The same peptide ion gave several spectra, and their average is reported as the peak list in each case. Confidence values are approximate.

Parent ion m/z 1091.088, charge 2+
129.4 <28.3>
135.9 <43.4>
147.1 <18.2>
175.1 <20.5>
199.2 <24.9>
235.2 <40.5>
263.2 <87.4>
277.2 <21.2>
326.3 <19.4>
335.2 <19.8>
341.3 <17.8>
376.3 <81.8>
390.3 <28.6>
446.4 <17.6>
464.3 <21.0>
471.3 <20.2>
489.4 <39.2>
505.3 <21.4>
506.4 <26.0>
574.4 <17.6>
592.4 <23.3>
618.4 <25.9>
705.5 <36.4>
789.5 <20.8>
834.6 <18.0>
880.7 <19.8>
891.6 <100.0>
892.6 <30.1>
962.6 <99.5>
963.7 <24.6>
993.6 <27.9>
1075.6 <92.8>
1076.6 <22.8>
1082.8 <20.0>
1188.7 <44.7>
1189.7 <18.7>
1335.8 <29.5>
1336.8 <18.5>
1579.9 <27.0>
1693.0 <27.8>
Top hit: VYLILDEFILAGELQETSK - 99%
Calculated monoisotopic mass: 2180.1617 Da; Explained intensity: 78%; Residues whose order the peaks leave open: V1-Y2, D6-E7, T17-S18
Peak labels:
ion	m/z
y1+	147.1
y3+	335.2
y4+	464.3
y5+	592.4
y6+	705.5
y7+	834.6
y8+	891.6
y9+	962.6
y10+	1075.6
y11+	1188.7
y12+	1335.8
y14+	1579.9
y15+	1693.0
b2+	263.2
b3+	376.3
b4+	489.4
b8+	993.6
y4-H2O+	446.4
b4-H2O+	471.3
a2+	235.2
y5-H2O+ or a5+	574.4
Imm-Y	135.9
y8+ isotope	892.6
y9+ isotope	963.7
y10+ isotope	1076.6
y11+ isotope	1189.7
y12+ isotope	1336.8

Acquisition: The biological material was derived from Zea mays. Fragmentation by HCD. Fragment masses are of low resolution, good to about 0.5 m/z.